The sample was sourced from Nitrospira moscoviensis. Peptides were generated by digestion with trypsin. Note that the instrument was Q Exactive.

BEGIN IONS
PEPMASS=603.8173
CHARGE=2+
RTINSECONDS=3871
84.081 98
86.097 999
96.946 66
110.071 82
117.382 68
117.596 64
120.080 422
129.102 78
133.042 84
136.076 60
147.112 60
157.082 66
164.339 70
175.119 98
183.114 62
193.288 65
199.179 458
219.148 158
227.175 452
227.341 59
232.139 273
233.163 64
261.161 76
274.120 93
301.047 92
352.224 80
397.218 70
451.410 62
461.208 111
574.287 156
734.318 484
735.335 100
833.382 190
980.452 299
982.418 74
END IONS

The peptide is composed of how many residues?
10 residues.

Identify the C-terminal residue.
R = arginine.

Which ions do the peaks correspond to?
175.119: y1+ +R
232.139: y2+ +G
461.208: y4+ +ND
574.287: y5+ +L
734.318: y6+ +C(cam)
833.382: y7+ +V
980.452: y8+ +F
227.175: b2+ +IL
199.179: a2+
274.120: internal C(cam)L
86.097: Imm-L/I
120.080: Imm-F
133.042: Imm-C(cam)

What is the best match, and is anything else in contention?
ILFVC(cam)LNDGR (confidence 99%)

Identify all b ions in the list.
b2.